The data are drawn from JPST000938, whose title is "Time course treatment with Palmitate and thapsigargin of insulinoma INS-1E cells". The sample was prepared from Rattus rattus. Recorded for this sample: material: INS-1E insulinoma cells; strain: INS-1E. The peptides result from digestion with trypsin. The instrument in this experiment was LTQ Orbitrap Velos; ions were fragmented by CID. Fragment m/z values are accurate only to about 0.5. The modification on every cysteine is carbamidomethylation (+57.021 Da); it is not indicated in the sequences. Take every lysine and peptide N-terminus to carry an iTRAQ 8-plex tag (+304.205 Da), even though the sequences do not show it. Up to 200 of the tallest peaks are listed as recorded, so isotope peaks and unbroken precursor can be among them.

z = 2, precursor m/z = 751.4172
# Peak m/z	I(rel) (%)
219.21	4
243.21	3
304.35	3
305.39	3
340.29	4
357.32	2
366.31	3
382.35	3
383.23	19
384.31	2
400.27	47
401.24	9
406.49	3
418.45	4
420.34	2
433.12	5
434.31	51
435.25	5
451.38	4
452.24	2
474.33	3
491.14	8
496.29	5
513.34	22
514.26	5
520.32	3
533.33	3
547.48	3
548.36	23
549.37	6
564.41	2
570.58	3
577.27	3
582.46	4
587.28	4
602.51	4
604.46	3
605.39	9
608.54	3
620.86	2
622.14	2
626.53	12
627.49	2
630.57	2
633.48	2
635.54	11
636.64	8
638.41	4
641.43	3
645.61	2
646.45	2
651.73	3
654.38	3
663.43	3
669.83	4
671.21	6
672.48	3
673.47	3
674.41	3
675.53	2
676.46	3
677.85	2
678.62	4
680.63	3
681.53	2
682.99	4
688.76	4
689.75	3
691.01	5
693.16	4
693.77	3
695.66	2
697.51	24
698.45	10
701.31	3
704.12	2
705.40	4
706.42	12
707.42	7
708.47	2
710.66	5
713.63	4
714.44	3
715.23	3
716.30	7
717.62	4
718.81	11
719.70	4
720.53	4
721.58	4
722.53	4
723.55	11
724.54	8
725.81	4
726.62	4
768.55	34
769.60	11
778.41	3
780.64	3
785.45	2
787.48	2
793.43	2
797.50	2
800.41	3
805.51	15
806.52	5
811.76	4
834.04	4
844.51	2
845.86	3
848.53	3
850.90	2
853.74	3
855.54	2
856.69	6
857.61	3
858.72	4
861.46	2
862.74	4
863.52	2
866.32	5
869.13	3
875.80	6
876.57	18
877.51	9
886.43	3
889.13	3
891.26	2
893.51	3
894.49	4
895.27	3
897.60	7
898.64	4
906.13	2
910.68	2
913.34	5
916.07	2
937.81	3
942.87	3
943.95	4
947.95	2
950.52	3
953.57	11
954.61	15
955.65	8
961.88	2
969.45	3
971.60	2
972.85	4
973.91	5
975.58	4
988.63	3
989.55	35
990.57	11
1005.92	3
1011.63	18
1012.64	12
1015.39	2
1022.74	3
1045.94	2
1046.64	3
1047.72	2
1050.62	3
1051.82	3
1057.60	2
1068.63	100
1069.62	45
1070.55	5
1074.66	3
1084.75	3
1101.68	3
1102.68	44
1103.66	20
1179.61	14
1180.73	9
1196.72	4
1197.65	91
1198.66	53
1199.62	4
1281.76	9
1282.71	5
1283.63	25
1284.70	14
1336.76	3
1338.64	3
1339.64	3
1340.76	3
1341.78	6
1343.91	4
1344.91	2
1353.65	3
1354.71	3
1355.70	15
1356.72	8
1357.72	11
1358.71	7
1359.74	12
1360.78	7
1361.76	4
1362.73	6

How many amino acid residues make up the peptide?
Residue count: 13.

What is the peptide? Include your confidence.
EGGGEAALLPGAR
Assignment confidence: 99%

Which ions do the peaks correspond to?
y4 (400.27), y5 (513.34), y6 (626.53), y7 (697.51), y8 (768.55), y9 (897.60), y10 (954.61), y11 (1011.63), y12 (1068.63), b1 (434.31), b3 (548.36), b4 (605.39), b6 (805.51), b7 (876.57), b8 (989.55), b9 (1102.68), y4-17 (383.23), y12-18 (1050.62), b6-18 (787.48), b8-18 (971.60), a3 (520.32), a5 (706.42), y4-17 iso1 (384.31), y4 iso1 (401.24), b1 iso1 (435.25), y5 iso1 (514.26), b3 iso1 (549.37), y6 iso1 (627.49), y7 iso1 (698.45), y8 iso1 (769.60), b6 iso1 (806.52), b7 iso1 (877.51), y9 iso1 (898.64), y10 iso1 (955.65), b8 iso1 (990.57), y11 iso1 (1012.64), y12 iso1 (1069.62), b9 iso1 (1103.66)

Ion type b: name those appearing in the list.
b1, b3, b4, b6, b7, b8 and b9.

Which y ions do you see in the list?
y4, y5, y6, y7, y8, y9, y10, y11 and y12.

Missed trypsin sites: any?
No missed sites.